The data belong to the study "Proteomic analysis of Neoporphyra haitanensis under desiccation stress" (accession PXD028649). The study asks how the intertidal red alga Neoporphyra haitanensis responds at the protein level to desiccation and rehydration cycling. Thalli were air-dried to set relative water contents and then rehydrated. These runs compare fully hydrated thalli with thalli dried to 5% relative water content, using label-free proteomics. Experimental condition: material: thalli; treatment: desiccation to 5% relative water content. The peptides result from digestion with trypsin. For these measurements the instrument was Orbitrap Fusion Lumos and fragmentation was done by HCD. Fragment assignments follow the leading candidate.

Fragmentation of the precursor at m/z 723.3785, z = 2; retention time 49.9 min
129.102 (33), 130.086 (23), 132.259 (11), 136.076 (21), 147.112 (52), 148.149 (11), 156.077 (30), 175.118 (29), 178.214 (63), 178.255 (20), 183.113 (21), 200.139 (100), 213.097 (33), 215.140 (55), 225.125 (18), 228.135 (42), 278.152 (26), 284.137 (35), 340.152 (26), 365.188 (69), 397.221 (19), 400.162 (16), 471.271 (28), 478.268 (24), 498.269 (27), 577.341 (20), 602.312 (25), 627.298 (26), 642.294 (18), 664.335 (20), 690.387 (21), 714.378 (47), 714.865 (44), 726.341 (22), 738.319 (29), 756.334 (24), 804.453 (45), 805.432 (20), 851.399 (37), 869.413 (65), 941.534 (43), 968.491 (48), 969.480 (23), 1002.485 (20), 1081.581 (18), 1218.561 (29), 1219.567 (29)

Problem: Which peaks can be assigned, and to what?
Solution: 129.102 (y1-H2O), 130.086 (y1-NH3), 147.112 (y1), 200.139 (int. NL-CO), 215.140 (a2), 225.125 (b2-H2O), 228.135 (int. NL), 278.152 (y2), 340.152 (b3-H2O), 365.188 (y3), 400.162 (int. DFH), 471.271 (y8++), 478.268 (y4), 577.341 (y5), 602.312 (y10++), 642.294 (b5), 714.378 (prec-H2O++), 714.865 (prec-NH3++), 738.319 (b6-H2O), 756.334 (b6), 804.453 (y7), 851.399 (b7-H2O), 869.413 (b7), 941.534 (y8), 968.491 (b8), 1081.581 (b9)

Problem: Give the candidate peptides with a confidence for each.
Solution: ELDFHNLVISMK
Probability correct: 99%
Next best: -